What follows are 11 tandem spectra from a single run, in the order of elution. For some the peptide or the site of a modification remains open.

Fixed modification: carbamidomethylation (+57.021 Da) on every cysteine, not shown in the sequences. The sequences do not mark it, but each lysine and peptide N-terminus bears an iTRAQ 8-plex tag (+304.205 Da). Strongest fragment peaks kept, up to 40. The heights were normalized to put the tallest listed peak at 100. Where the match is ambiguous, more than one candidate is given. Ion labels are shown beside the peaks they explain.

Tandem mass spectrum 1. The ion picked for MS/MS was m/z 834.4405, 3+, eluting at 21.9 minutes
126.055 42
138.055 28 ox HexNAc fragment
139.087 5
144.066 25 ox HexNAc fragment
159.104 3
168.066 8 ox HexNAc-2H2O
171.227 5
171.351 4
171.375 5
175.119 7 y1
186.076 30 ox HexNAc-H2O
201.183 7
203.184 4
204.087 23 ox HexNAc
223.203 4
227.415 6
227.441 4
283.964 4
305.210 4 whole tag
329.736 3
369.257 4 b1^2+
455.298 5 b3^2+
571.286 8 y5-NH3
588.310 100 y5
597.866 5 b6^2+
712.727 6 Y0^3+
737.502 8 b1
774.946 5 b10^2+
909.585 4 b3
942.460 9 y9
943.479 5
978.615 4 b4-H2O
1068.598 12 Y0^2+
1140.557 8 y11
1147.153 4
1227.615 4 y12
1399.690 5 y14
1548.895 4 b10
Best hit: KTASPTPAADPSQTR plus O-linked sugar of composition HexNAc1Hex1 (+365.132 Da), site not determined (0.90)

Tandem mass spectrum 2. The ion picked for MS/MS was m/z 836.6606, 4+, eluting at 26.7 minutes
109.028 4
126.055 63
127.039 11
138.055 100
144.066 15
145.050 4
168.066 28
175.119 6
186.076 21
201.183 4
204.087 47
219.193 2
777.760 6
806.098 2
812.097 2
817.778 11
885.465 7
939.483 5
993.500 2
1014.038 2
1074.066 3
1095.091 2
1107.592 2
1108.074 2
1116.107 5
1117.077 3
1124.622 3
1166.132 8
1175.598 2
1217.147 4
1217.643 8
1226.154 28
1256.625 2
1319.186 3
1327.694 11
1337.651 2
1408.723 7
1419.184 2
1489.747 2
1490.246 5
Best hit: no reliable match

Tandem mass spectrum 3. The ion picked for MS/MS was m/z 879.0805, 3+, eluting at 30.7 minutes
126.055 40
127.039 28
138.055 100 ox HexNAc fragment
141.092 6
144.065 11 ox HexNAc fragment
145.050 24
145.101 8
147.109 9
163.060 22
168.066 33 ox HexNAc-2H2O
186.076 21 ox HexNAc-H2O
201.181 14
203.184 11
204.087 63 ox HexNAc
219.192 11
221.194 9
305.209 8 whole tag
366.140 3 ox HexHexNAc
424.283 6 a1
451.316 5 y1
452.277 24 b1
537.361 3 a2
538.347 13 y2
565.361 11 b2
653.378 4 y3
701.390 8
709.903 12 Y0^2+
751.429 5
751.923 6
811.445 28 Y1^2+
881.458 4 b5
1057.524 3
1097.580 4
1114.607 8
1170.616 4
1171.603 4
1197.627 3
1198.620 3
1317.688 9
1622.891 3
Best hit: FLSN[Glycan:HexNAc2Hex5]DSK (0.90)
Modifications: an N-glycan of composition HexNAc2Hex5 on N4 | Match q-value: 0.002 | Source protein: Thymopoietin (TMPO, A0A8C2NEK8)

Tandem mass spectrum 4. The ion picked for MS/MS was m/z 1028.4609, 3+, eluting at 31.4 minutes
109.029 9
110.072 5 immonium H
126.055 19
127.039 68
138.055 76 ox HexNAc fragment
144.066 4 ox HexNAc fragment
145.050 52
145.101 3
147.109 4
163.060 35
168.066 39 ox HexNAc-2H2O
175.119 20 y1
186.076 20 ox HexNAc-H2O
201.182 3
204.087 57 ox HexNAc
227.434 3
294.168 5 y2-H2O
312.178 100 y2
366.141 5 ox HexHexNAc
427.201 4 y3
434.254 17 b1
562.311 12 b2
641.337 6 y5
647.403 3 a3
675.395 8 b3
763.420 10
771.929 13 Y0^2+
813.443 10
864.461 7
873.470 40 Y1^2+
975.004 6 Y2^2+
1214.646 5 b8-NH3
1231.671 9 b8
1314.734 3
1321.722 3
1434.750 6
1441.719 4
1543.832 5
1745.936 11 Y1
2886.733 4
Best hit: EQIN[Glycan:HexNAc2Hex7]ITLDHR (0.90)
Modifications: an N-glycan of composition HexNAc2Hex7 on N4 | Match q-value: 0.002 | Source protein: Procollagen-lysine,2-oxoglutarate 5-dioxygenase 1 (PLOD1, A0A8C2XYH0)

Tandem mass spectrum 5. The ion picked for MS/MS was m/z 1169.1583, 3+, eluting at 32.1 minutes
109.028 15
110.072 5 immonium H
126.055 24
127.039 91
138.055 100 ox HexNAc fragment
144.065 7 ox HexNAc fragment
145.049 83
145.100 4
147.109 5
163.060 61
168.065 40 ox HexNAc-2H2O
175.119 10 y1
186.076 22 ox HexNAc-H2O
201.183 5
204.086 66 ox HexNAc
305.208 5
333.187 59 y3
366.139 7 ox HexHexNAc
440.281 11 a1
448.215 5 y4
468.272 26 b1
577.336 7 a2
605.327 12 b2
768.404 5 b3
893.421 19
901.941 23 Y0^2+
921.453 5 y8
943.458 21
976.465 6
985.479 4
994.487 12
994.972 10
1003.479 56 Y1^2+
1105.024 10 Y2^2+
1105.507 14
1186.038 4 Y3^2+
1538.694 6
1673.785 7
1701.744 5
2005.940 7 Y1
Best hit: YHYN[Glycan:HexNAc2Hex8]CSLLDGTR (0.90)
Modifications: an N-glycan of composition HexNAc2Hex8 on N4 | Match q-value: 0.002

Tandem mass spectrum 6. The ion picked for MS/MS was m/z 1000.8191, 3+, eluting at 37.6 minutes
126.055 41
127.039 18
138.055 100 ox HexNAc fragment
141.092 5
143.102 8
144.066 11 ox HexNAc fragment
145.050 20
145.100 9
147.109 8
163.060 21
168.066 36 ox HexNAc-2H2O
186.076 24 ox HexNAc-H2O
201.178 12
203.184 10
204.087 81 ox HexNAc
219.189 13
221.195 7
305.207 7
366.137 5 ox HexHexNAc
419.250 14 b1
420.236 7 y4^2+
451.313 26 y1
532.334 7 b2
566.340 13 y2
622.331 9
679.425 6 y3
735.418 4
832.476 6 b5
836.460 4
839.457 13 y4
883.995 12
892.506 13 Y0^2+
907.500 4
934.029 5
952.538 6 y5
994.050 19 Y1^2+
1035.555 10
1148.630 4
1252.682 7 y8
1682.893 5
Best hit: N[Glycan:HexNAc2Hex5]ITAQICIDK (0.90)
Modifications: an N-glycan of composition HexNAc2Hex5 on N1 | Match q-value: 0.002

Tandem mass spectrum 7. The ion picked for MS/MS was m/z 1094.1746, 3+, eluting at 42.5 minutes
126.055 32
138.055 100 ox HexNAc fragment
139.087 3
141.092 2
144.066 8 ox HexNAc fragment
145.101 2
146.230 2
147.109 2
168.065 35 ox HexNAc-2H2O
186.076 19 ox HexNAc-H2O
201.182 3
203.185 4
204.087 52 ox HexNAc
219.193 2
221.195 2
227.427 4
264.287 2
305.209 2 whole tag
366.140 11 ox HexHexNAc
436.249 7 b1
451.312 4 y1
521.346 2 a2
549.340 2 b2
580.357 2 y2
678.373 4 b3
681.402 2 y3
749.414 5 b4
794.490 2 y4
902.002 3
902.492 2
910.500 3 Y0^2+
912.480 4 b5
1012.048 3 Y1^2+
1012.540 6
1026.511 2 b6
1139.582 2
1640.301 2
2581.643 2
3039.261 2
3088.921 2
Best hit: MLEAYNLTEK plus an N-glycan near 1461 Da; its composition is open (0.90)

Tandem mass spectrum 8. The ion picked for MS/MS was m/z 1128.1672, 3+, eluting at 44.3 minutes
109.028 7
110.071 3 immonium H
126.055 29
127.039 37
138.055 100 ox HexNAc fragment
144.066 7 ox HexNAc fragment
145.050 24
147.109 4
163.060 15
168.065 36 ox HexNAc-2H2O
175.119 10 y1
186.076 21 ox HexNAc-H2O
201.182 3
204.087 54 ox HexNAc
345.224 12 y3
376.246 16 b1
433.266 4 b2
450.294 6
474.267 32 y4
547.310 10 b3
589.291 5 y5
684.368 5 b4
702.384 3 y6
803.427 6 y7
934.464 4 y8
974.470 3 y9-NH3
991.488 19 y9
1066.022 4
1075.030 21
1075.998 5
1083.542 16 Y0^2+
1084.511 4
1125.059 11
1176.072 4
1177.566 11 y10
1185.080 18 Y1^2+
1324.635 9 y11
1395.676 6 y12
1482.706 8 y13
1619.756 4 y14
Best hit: AGN[Glycan:HexNAc2Hex5]HSAFWGMTLDEGIR (0.90)
Modifications: an N-glycan of composition HexNAc2Hex5 on N3 | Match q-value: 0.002

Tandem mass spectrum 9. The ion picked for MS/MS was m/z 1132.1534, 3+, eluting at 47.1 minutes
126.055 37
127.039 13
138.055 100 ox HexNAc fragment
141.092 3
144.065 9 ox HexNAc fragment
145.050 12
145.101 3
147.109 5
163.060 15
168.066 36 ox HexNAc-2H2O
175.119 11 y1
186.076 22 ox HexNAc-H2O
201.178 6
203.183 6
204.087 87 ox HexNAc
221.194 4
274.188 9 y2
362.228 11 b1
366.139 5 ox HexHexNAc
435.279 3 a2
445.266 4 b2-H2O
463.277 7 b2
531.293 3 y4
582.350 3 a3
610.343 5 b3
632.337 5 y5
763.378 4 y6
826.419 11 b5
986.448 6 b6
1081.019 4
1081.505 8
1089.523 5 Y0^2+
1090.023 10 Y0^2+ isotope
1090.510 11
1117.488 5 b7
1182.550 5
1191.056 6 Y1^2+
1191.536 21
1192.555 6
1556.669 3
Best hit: GTFTDCMLAN[Glycan:HexNAc2Hex5]MTQEVR (0.90)
Modifications: an N-glycan of composition HexNAc2Hex5 on N10 | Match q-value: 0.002 | Source protein: Collagen alpha-2(VI) chain (COL6A2, A0A8C2NYL9)

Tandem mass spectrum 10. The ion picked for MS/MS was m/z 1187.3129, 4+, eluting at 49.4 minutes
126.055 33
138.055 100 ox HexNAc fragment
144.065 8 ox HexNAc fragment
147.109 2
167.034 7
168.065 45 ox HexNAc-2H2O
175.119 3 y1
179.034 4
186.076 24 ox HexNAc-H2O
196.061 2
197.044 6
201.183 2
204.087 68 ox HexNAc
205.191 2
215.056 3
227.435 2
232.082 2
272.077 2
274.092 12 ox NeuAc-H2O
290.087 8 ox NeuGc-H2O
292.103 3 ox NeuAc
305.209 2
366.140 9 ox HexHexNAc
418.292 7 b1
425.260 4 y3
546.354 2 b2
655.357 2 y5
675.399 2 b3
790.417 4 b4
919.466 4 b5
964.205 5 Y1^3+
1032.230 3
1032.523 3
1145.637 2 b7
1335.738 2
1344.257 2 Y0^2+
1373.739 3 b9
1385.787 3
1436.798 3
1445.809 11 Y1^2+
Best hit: IQEDEILLDKN[Glycan:HexNAc4Hex4NeuAc1NeuGc1]ITEHIR (0.90)
Modifications: an N-glycan of composition HexNAc4Hex4NeuAc1NeuGc1 on N11 | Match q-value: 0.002 | Source protein: Lipid-binding serum glycoprotein N-terminal domain-containing protein (A0A8C2P7J3)

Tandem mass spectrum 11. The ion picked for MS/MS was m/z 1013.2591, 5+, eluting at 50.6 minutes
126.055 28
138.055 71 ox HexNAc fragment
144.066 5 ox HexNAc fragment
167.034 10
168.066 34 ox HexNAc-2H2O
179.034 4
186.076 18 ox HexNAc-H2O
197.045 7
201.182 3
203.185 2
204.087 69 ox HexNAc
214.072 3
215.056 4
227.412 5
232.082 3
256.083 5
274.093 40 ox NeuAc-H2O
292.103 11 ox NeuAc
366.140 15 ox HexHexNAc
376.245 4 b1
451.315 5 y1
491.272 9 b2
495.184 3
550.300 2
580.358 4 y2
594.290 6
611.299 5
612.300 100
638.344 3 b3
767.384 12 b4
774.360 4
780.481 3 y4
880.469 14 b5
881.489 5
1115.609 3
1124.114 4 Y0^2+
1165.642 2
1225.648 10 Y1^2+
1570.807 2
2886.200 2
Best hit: ADFELPQNFTSLEK plus an N-glycan near 2815 Da; its composition is open (0.90)

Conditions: This sample is of Capra hircus origin. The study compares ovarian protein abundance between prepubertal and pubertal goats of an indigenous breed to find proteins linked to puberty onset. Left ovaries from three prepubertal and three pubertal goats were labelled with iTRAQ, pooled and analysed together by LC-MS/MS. Sample conditions: strain: Anhui white goat; material: ovary; itraq mix: prepubertal and pubertal ovaries. Cleavage enzyme: trypsin. Instrument used: Q Exactive HF.